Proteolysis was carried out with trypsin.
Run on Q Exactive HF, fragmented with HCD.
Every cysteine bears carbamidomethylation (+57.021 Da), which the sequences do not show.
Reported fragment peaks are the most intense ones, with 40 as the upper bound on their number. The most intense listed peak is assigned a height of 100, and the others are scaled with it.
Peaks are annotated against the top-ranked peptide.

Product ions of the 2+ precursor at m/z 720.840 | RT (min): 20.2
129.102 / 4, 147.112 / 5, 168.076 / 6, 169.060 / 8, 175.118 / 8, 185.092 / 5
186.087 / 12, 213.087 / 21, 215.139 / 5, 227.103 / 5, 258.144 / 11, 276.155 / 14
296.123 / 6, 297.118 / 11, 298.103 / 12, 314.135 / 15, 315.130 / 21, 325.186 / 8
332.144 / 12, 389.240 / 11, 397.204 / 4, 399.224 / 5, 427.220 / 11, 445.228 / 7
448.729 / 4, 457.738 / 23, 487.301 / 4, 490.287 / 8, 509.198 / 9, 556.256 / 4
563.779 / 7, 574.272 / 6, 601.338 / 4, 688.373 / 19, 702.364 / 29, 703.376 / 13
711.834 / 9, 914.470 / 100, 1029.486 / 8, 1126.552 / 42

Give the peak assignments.
y1 +R 175.118
y4 +QAL 487.301
y5 +N 601.338
y6 +S 688.373
y8 +PE 914.470
y8^2+ 457.738
y9 +D 1029.486
y10 +P 1126.552
y10^2+ 563.779
b2 +QG 186.087
b3 +E 315.130
y8-H2O^2+ 448.729
b2-H2O 168.076
b2-NH3 169.060
b3-H2O 297.118
b3-NH3 298.103
b5-H2O 509.198
parent-H2O^2+ 711.834
internal PD-CO 185.092
internal PD 213.087
internal EP 227.103
internal PES-H2O 296.123
internal PES 314.135

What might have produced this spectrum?
QGEPDPESNQALR (prob. 99%)

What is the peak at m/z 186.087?
Assignment for m/z 186.087: b2, i.e. the first 2 residues (QG), charge 1+.